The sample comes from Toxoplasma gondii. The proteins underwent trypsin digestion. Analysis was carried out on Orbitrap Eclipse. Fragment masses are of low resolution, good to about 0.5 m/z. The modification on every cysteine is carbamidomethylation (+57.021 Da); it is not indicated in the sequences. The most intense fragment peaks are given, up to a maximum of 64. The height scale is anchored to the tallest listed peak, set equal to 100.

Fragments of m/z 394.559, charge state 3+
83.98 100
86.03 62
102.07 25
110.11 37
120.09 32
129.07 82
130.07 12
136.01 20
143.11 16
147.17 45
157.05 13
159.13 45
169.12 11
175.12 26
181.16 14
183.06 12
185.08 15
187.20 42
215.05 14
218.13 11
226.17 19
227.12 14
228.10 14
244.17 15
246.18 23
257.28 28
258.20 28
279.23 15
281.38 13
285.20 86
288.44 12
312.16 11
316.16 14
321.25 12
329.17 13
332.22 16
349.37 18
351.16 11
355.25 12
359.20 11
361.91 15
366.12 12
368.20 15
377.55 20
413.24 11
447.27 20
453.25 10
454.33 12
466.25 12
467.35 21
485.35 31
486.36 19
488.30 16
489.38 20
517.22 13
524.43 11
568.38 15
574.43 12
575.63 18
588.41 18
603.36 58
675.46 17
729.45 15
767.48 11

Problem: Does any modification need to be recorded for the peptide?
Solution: No modifications to list.

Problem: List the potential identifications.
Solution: RQPADGPTLVK, near certain

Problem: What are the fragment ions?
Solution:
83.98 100 none
86.03 62 L/I immonium
102.07 25 none
110.11 37 none
120.09 32 none
129.07 82 a1 or y1-H2O
130.07 12 none
136.01 20 none
143.11 16 b2++
147.17 45 y1
157.05 13 none
159.13 45 none
169.12 11 none
175.12 26 none
181.16 14 none
183.06 12 none
185.08 15 none
187.20 42 none
215.05 14 none
218.13 11 none
226.17 19 none
227.12 14 none
228.10 14 none
244.17 15 none
246.18 23 y2
257.28 28 a2
258.20 28 none
279.23 15 y5++
281.38 13 none
285.20 86 b2
288.44 12 none
312.16 11 none
316.16 14 none
321.25 12 none
329.17 13 none
332.22 16 none
349.37 18 none
351.16 11 none
355.25 12 none
359.20 11 y3
361.91 15 b7++
366.12 12 none
368.20 15 none
377.55 20 none
413.24 11 none
447.27 20 none
453.25 10 b4
454.33 12 none
466.25 12 none
467.35 21 none
485.35 31 none
486.36 19 none
488.30 16 none
489.38 20 none
517.22 13 none
524.43 11 none
568.38 15 b5
574.43 12 none
575.63 18 none
588.41 18 none
603.36 58 none
675.46 17 none
729.45 15 y7
767.48 11 none

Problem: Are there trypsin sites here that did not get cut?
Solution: After R1; 1 in total.

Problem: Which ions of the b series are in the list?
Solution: b2, b4, b5 and b7.

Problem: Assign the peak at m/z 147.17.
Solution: The m/z 147.17 peak is y1, meaning the last residue (K), charge 1+.

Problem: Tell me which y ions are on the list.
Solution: y1, y2, y3, y5 and y7.